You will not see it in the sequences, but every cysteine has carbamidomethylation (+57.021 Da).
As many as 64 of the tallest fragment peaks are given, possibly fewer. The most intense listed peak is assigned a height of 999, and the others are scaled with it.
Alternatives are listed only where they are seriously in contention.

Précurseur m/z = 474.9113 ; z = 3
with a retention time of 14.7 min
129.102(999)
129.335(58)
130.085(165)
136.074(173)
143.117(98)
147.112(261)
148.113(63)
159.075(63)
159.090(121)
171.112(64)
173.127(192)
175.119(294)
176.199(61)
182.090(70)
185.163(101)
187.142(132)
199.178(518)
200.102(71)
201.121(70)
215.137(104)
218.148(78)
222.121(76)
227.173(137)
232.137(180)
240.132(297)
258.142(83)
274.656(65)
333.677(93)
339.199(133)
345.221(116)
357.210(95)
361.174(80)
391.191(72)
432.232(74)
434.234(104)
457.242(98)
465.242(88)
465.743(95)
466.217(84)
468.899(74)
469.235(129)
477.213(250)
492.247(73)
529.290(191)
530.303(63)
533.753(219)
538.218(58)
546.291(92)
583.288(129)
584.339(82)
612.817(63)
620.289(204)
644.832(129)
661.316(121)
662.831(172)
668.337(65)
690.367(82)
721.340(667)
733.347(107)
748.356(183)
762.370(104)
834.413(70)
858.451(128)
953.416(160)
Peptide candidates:
1. EKVLGDDHPDVAK | confident, 99%
Modified residues: none | Formula: C61H99N17O22 | Mass error: -2.1 ppm | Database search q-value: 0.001 | Protein: Kinesin light chain (klc-2, P46822) | Organism: Caenorhabditis elegans | Measured neutral mass: 1421.712 Da
Matched peaks: 129.10 -> y1-H2O; 130.09 -> y1-NH3; 147.11 -> y1; 201.12 -> y2-NH3; 218.15 -> y2; 240.13 -> b2-H2O; 258.14 -> b2; 333.68 -> y6++; 339.20 -> b3-H2O; 357.21 -> b3; 391.19 -> y7++; 432.23 -> y4; 468.90 -> precursor-H2O+++; 469.24 -> precursor-NH3+++; 477.21 -> y9++; 529.29 -> y5; 533.75 -> y10++; 583.29 -> y11++; 953.42 -> y9

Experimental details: The sample was obtained from Caenorhabditis elegans. Sample details: material: embryos; treatment: heat stress (26 °C); extract: GFP-Trap immunoprecipitation. For digestion, trypsin was used. The spectra come from Orbitrap Exploris 480, and fragmentation was by HCD.